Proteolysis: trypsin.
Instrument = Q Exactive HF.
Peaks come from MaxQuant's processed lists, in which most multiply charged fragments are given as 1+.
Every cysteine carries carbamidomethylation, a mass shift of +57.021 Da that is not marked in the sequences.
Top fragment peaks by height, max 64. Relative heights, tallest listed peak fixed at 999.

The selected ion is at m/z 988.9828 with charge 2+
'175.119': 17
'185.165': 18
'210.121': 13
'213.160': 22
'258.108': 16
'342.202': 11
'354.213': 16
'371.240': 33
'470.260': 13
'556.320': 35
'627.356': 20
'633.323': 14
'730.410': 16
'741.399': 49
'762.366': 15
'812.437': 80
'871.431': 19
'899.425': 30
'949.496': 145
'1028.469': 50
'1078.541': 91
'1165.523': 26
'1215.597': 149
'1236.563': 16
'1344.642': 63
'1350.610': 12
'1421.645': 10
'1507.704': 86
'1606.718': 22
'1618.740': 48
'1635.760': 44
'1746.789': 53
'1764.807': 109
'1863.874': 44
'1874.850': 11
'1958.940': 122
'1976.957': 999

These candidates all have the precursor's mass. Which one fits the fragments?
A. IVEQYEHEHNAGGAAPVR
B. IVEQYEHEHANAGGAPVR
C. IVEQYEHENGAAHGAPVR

Result: B, IVEQYEHEHANAGGAPVR.

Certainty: very high, 99%
Fragment ions:
mz,ion
175.119,y1
185.165,a2
213.160,b2
258.108,internal EQ
342.202,b3
354.213,y3-17
371.240,y3
470.260,b4
556.320,y6
627.356,y7
633.323,b5
741.399,y8
762.366,b6
812.437,y9
871.431,a7
899.425,b7
949.496,y10
1028.469,b8
1078.541,y11
1165.523,b9
1215.597,y12
1236.563,b10
1344.642,y13
1350.610,b11
1421.645,b12
1507.704,y14
1606.718,b15
1618.740,y15-17
1635.760,y15
1746.789,y16-18
1764.807,y16
1863.874,y17
1976.957,prec